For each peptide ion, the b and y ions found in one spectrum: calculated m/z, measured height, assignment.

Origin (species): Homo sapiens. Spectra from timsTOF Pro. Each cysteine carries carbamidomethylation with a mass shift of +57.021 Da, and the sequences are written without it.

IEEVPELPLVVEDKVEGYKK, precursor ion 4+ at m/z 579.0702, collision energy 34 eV
243.134 39 b2
372.177 100 b3
471.245 64 b4
483.766 55 y8(2+)
495.293 34 y4
548.288 54 y9(2+)
568.298 34 b5
597.822 45 y10(2+)
624.335 56 y5
647.356 60 y11(2+)
697.340 42 b6
703.898 36 y12(2+)
723.404 30 y6
752.424 45 y13(2+)
808.967 33 y14(2+)
810.424 26 b7
851.499 56 y7
907.477 35 b8
966.525 47 y8
1095.568 26 y9
1293.705 34 y11

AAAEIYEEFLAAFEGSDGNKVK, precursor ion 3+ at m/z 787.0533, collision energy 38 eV
343.161 100 b4
456.245 37 b5
540.770 58 y10(2+)
545.341 21 y5
576.288 51 y11(2+)
611.807 60 y12(2+)
619.309 52 b6
660.367 31 y6
741.883 39 y14(2+)
804.421 33 y8
806.404 56 y15(2+)
870.926 16 y16(2+)
877.394 62 b8
933.464 22 y9
952.457 68 y17(2+)
1008.999 42 y18(2+)
1024.462 15 b9
1073.521 41 y19(2+)
1080.532 36 y10
1109.039 48 y20(2+)
1151.569 14 y11
1222.606 42 y12
1482.759 26 y14

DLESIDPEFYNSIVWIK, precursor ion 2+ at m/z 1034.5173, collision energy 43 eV
358.161 60 b3
445.193 100 b4
545.345 68 y4
558.277 35 b5
673.304 58 b6
745.461 74 y6
899.399 23 b8
1395.731 50 y11
1510.758 91 y12

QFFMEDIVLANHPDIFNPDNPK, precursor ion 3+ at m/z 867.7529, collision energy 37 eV
244.166 89 y2
276.134 100 b2
358.208 70 y3
423.203 47 b3
554.243 43 b4
739.855 92 y13(2+)
796.397 99 y14(2+)
798.313 22 b6
845.931 62 y15(2+)
902.473 55 y16(2+)
959.987 62 y17(2+)
1024.508 47 y18(2+)
1090.028 75 y19(2+)
1156.563 31 y10
1163.562 55 y20(2+)
1179.547 64 b20(2+)

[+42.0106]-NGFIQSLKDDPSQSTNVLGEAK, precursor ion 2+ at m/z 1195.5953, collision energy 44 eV
347.193 80 y3
404.214 85 y4
517.298 100 y5
616.366 66 y6
831.457 27 y8
918.489 82 y9
930.504 27 b8
1045.531 48 b9
1046.548 75 y10
1133.580 28 y11
1160.558 11 b10
1230.632 51 y12
1345.659 51 y13
1460.686 35 y14
1472.702 42 b13

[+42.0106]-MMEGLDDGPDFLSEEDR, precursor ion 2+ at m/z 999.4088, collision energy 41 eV
305.099 100 b2
419.188 8 y3
434.141 74 b3
491.163 83 b4
548.231 42 y4
604.247 71 b5
635.263 41 y5
719.274 38 b6
748.347 75 y6
891.322 70 b8
895.416 84 y7
1107.495 41 y9
1164.517 44 y10
1250.470 69 b11
1394.571 90 y12
1507.655 31 y13
1564.676 26 y14

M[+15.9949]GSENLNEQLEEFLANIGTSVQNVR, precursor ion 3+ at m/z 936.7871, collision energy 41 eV
388.230 56 y3
535.182 68 b5
615.357 58 y5
648.266 25 b6
702.389 60 y6
762.309 46 b7
774.412 49 y14(2+)
803.437 37 y7
860.458 100 y8
891.351 34 b8
973.543 6 y9
1019.410 43 b9
1087.585 58 y10
1132.494 40 b10
1158.623 53 y11
1261.536 78 b11
1302.649 31 y23(2+)
1390.579 42 b12
1537.647 66 b13

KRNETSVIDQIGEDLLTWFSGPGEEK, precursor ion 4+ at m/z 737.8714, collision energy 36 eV
399.246 26 b3
405.198 62 y3
462.219 35 y4
518.740 72 y9(2+)
559.272 33 y5
586.307 68 b10(2+)
616.294 40 y6
642.849 87 b11(2+)
671.360 51 b12(2+)
703.326 100 y7
716.369 26 b6
793.394 59 b14(2+)
815.437 20 b7
849.936 35 b15(2+)
850.394 70 y8
906.479 64 b16(2+)
928.521 26 b8
957.002 55 b17(2+)
1036.473 5 y9
1050.042 56 b18(2+)
1137.521 30 y10
1171.607 15 b10
1250.605 35 y11

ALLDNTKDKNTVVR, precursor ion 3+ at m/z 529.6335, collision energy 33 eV
373.256 68 y3
474.303 43 y4
480.285 81 y8(2+)
530.809 100 y9(2+)
587.831 74 y10(2+)
588.346 42 y5
645.344 100 y11(2+)
701.886 64 y12(2+)
716.441 86 y6
758.428 52 y13(2+)
831.468 34 y7
959.563 25 y8
1060.611 7 y9
1174.654 16 y10